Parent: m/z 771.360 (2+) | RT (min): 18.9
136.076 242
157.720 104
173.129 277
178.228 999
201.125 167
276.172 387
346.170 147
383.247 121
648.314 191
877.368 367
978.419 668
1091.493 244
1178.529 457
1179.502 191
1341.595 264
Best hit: VTYSLTNDQEDTR [firm]
Mods: none
Chemical formula: C63H100N18O27
Calculated mass: 1540.7005 Da
Intensity explained: 67%
Backbone bonds with an ion: 6 of 12
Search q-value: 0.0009
Measured neutral mass: 1540.705 Da
What each peak is: y2+ at 276.172 | y7+ at 877.368 | y8+ at 978.419 | y9+ at 1091.493 | y10+ at 1178.529 | y11+ at 1341.595 | b2+ at 201.125 | b3-H2O+ at 346.170 | a2+ at 173.129 | Y immonium at 136.076

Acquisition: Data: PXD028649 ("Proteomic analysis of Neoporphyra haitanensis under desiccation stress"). The sample comes from Pyropia haitanensis. The sample: material: thalli; treatment: hydrated (control). Cleaved with trypsin. Mass spectrometer Orbitrap Fusion Lumos, fragmentation HCD.